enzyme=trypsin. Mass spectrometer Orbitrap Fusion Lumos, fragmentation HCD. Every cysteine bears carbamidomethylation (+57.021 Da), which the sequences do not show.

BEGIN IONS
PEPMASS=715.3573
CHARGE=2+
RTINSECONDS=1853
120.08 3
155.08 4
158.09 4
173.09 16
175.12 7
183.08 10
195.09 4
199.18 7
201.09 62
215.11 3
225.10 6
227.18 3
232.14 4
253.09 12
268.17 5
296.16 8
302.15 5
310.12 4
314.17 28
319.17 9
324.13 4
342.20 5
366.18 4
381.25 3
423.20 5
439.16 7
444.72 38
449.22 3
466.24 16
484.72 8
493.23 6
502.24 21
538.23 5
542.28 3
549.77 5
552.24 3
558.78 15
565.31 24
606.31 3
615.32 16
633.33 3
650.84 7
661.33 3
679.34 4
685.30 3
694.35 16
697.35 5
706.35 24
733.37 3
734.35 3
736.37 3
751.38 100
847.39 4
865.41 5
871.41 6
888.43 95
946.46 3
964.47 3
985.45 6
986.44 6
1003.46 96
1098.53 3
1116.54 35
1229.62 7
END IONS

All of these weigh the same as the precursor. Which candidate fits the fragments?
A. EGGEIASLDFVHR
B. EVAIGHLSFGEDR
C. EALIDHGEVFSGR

(C)
The matched b and y ions number 2 for A, 2 for B and 23 for C.

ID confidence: 99%
Peak annotations:
  120.08 F immonium
  158.09 y1-NH3
  173.09 a2
  175.12 y1
  183.08 b2-H2O
  195.09 int. HG
  199.18 int. LI-CO
  201.09 b2
  215.11 y2-NH3
  225.10 int. DH-CO
  227.18 int. LI
  232.14 y2
  253.09 int. DH
  296.16 b3-H2O
  302.15 y3-NH3
  310.12 int. DHG
  314.17 b3
  319.17 y3
  324.13 int. HGE
  342.20 int. LID
  366.18 int. IDH
  423.20 int. IDHG
  439.16 int. DHGE
  444.72 y8++
  449.22 y4-NH3
  466.24 y4
  493.23 y9-H2O++
  502.24 y9++
  542.28 b5
  549.77 y10-H2O++
  558.78 y10++
  565.31 y5
  606.31 y11-H2O++
  615.32 y11++
  650.84 y12++
  661.33 b6-H2O
  679.34 b6
  694.35 y6
  706.35 precursor-H2O++
  733.37 y7-H2O
  734.35 y7-NH3
  736.37 b7
  751.38 y7
  847.39 b8-H2O
  865.41 b8
  871.41 y8-NH3
  888.43 y8
  946.46 b9-H2O
  964.47 b9
  985.45 y9-H2O
  986.44 y9-NH3
  1003.46 y9
  1098.53 y10-H2O
  1116.54 y10
  1229.62 y11